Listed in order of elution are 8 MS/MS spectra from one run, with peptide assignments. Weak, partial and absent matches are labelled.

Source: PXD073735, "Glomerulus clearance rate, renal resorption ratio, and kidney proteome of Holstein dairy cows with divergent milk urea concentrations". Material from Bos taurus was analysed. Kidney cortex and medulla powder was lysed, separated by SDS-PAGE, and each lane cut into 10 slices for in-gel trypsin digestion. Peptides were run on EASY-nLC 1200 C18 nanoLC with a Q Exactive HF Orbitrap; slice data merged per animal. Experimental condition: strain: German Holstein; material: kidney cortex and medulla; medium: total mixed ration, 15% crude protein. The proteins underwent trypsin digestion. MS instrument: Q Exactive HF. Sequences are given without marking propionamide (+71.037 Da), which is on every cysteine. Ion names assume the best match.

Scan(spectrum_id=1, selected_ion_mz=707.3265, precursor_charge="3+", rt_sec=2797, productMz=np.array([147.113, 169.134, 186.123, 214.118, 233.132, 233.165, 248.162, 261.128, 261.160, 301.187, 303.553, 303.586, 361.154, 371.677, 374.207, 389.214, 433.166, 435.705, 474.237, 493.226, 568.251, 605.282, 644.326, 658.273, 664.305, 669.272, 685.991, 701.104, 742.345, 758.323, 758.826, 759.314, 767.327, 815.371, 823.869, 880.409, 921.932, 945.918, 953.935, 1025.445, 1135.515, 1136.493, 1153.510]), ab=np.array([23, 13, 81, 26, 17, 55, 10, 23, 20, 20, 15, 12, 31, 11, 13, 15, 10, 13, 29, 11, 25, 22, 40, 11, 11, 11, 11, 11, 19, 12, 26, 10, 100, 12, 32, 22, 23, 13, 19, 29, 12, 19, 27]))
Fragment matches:
| m/z | ion |
|---|---|
| 147.113 | y1 |
| 186.123 | a2 |
| 214.118 | b2 |
| 233.132 | internal-M[+15.9949]L-CO |
| 261.128 | internal-M[+15.9949]L |
| 361.154 | b3 |
| 371.677 | y6++ |
| 374.207 | internal-M[+15.9949]LL |
| 435.705 | y8++ |
| 474.237 | b4 |
| 493.226 | y9++ |
| 605.282 | y5 |
| 669.272 | y13++ |
| 685.991 | p-CH4SO+++ |
| 742.345 | y6 |
| 758.323 | y15-H2O++ |
| 758.826 | y15-NH3++ |
| 767.327 | y15++ |
| 815.371 | y16-NH3++ |
| 823.869 | y16++ |
| 880.409 | y17++ |
| 921.932 | y18-CH4SO++ |
| 953.935 | y18++ |
Hits:
- NVM[+15.9949]LLPVGSADDGAHSQNEK with a sodium ion in place of a proton (+21.982 Da); the site is not settled (90%)
Source protein: Cytosolic non-specific dipeptidase (CNDP2, Q3ZC84)

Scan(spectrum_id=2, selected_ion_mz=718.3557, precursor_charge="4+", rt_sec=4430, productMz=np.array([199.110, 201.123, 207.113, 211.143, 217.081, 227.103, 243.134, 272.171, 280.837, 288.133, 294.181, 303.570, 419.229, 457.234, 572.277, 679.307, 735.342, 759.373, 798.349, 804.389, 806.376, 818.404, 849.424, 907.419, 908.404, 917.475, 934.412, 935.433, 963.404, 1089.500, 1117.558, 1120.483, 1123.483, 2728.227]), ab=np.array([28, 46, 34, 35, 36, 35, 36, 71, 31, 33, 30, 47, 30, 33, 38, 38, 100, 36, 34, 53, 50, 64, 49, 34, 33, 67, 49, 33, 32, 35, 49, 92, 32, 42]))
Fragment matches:
| m/z | ion |
|---|---|
| 735.342 | y8 |
| 806.376 | y9 |
| 818.404 | b7 |
| 907.419 | y10 |
| 917.475 | b8 |
| 1117.558 | y12 |
Hits:
- SRQDLFAVDTQMGTVTPLTAGGSGGSWK via the M+3 peak (55%)
- none of these (45%)

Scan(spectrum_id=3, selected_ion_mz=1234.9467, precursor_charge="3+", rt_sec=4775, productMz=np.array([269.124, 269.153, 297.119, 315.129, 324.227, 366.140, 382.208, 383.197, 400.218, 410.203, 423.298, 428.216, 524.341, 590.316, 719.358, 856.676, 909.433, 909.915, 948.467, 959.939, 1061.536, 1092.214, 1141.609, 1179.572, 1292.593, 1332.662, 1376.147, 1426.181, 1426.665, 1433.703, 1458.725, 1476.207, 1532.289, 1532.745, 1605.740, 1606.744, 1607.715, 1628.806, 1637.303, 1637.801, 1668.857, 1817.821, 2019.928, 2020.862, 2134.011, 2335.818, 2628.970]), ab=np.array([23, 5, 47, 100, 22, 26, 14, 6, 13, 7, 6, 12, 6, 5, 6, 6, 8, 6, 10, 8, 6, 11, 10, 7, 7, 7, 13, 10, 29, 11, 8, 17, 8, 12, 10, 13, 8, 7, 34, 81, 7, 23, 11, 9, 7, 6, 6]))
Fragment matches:
| m/z | ion |
|---|---|
| 297.119 | b3-H2O |
| 315.129 | b3 |
| 324.227 | internal-IPL |
| 400.218 | a4 |
| 410.203 | b4-H2O |
| 423.298 | internal-PLLV |
| 428.216 | b4 |
| 590.316 | y5 |
| 719.358 | y6 |
| 909.433 | y16++ |
| 948.467 | y8 |
| 959.939 | y17++ |
| 1061.536 | y9 |
| 1179.572 | y21-NH3++ |
| 1376.147 | y25++ |
| 1426.665 | y26++ |
| 1433.703 | y12 |
| 1476.207 | y27++ |
| 1532.745 | y28++ |
| 1605.740 | y14 |
| 1606.744 | y14 iso1 |
| 1628.806 | y30-H2O++ |
| 1637.801 | y30++ |
| 1817.821 | y16 |
| 2019.928 | y18 |
Hits:
- ENAIPLLVTSSSDQ[+0.9840]LLTTPDGDEKDITQENSELK via the M+1 peak (90%)
Source protein: Transmembrane anterior posterior transformation 1 (TAPT1, F1MN55)

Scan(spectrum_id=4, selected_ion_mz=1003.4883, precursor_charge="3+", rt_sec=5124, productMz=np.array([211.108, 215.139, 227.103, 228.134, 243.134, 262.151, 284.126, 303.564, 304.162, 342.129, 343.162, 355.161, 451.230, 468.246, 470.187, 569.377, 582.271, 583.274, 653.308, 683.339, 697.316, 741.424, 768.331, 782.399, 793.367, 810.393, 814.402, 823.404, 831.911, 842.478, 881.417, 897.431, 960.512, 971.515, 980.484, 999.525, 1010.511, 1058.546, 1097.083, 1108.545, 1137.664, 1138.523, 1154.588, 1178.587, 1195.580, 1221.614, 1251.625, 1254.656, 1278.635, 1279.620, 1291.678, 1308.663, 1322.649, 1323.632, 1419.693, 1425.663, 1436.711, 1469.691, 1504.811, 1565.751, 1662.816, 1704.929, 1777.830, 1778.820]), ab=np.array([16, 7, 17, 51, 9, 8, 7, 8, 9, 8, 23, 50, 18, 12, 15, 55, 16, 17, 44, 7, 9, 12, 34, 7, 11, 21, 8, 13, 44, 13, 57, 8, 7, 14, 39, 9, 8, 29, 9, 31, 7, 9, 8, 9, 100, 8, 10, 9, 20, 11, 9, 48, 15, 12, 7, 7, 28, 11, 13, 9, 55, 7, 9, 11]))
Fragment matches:
| m/z | ion |
|---|---|
| 468.246 | b3-H2O |
| 569.377 | y5 |
| 741.424 | y7 |
| 842.478 | y8 |
| 971.515 | y9 |
| 1058.546 | y10 |
| 1138.523 | b9 |
| 1221.614 | y11 |
| 1278.635 | y12 |
| 1322.649 | b11 |
| 1425.663 | y13 |
| 1469.691 | b12 |
Hits:
- LWWPHSEAMIAFLM[+15.9949]GYSETGDPALLR via the M+1 peak (90%)
Source protein: N-acylglucosamine 2-epimerase (RENBP, Q2KIS1)

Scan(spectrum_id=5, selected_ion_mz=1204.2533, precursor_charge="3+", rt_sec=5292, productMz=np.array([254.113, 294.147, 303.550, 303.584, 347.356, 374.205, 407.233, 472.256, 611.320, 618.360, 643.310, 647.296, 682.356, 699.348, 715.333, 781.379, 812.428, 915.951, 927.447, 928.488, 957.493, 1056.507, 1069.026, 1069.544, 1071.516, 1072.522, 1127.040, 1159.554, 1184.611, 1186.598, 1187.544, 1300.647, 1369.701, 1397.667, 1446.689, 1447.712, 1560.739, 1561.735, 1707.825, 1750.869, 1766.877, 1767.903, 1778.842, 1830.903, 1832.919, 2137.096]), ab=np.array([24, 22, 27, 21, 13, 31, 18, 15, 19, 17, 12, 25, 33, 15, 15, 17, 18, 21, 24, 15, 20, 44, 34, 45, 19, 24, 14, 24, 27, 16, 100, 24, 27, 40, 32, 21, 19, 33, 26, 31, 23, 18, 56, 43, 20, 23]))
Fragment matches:
| m/z | ion |
|---|---|
| 294.147 | y2 |
| 374.205 | internal-PLY |
| 407.233 | y3 |
| 611.320 | y5 |
| 618.360 | y6-CH4SO |
| 647.296 | internal-PSSLFD |
| 682.356 | y6 |
| 699.348 | b11++ |
| 715.333 | y12-NH3++ |
| 812.428 | b6 |
| 915.951 | y16++ |
| 927.447 | b7 |
| 957.493 | y8 |
| 1056.507 | b8 |
| 1071.516 | y9 |
| 1072.522 | y9 iso1 |
| 1159.554 | a9 |
| 1184.611 | y10 |
| 1187.544 | b9 |
| 1397.667 | b11 |
| 1446.689 | y12 |
| 1560.739 | b12 |
| 1561.735 | b12 iso1 |
| 1707.825 | b13 |
| 1778.842 | b14 |
| 1830.903 | y16 |
Hits:
- RLENIWDEMPLYFAPSSLFDLNFQAGFLM[+15.9949]K via the M+2 peak (99%)
Source protein: NAD(P)H dehydrogenase [quinone] 1 (NQO1, A0AAA9TJ11)

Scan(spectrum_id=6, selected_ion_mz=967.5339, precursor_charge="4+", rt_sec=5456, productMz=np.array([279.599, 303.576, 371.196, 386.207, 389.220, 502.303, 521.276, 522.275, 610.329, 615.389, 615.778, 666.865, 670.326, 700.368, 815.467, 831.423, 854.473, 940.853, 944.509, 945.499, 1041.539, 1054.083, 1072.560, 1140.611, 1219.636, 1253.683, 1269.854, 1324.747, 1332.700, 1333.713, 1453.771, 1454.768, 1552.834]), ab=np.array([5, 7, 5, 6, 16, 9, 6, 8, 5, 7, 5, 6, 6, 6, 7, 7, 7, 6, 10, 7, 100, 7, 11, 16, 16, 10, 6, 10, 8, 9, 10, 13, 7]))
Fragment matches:
| m/z | ion |
|---|---|
| 371.196 | internal-LEQ |
| 386.207 | internal-SQVA |
| 389.220 | b3 |
| 502.303 | b4 |
| 521.276 | y9++ |
| 615.389 | b5 |
| 700.368 | y6 |
| 815.467 | b7 |
| 944.509 | b8 |
| 1041.539 | y9 |
| 1054.083 | y19++ |
| 1072.560 | b9 |
| 1140.611 | y10 |
| 1219.636 | b10 |
| 1253.683 | y11 |
| 1324.747 | y12 |
| 1332.700 | b11 |
| 1333.713 | b11 iso1 |
| 1453.771 | y13 |
| 1454.768 | y13 iso1 |
| 1552.834 | y14 |
Hits:
- LQFILAEEQFILSQVALLEQVEALVPMLDSTHIK via the M+1 peak (90%)
Source protein: Dynactin subunit 3 (DCTN3, Q0P5A1)

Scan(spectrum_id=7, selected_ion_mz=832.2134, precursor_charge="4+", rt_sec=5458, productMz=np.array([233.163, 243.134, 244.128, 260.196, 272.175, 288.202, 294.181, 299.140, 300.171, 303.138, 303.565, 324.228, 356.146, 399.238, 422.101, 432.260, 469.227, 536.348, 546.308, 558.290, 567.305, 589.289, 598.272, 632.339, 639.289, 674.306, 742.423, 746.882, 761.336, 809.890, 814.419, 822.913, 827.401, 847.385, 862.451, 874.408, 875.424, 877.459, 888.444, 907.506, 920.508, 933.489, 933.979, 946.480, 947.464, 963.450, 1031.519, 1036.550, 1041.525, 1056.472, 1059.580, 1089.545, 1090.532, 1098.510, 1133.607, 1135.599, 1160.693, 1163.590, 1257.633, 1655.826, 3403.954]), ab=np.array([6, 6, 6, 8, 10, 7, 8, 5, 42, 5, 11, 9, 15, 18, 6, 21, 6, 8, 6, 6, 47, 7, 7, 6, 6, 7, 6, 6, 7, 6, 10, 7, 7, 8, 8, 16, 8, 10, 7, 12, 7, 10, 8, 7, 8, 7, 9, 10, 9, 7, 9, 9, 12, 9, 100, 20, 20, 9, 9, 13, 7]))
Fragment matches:
| m/z | ion |
|---|---|
| 243.134 | internal-EI |
| 244.128 | internal-DK |
| 260.196 | y2 |
| 272.175 | a2 |
| 300.171 | b2 |
| 324.228 | internal-PLI |
| 356.146 | internal-PEE |
| 399.238 | b3 |
| 469.227 | internal-PEEI |
| 536.348 | y4 |
| 546.308 | internal-WVIF |
| 567.305 | y9++ |
| 598.272 | internal-PEEIE |
| 746.882 | b12++ |
| 761.336 | internal-PEEIEY |
| 907.506 | y7 |
| 920.508 | b7 |
| 933.489 | b15++ |
| 1036.550 | y8 |
| 1133.607 | y9 |
| 1655.826 | b13 |
Hits:
- IWVIFNFLSEDKYPLIIVPEEIEYLLK via the M+2 peak (90%)

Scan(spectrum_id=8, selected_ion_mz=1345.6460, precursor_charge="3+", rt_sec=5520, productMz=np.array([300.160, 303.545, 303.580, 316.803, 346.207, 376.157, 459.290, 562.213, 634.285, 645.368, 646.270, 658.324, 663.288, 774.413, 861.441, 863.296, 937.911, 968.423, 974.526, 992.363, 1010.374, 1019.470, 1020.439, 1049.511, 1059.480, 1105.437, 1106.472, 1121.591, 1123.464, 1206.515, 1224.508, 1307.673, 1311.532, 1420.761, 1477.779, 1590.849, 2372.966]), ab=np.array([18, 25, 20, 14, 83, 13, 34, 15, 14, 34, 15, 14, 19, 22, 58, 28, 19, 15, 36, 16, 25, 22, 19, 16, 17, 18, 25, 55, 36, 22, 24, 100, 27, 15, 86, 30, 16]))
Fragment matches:
| m/z | ion |
|---|---|
| 346.207 | y4 |
| 376.157 | b3 |
| 459.290 | y5 |
| 562.213 | b5 |
| 645.368 | y6 |
| 774.413 | y7 |
| 861.441 | y8 |
| 863.296 | b8 |
| 974.526 | y9 |
| 992.363 | b9-H2O |
| 1010.374 | b9 |
| 1105.437 | b10-H2O |
| 1121.591 | y10 |
| 1123.464 | b10 |
| 1224.508 | b11 |
| 1307.673 | y11 |
| 1311.532 | b12 |
| 1420.761 | y12 |
| 1477.779 | y13 |
| 1590.849 | y14 |
Hits:
- DM[+15.9949]LGEEGDFITSPEISQMFGELLGIWFISEWIAAGK via the M+2 peak (90%)
- DM[+15.9949]LGEEGDFITSPEISQ[+0.9840]MFGELLGIWFISEWIAAGK via the M+1 peak (10%)
The extra dalton could be deamidation or an isotope peak.
Source protein: Protein arginine methyltransferase NDUFAF7, mitochondrial (NDUFAF7, Q2KHV5)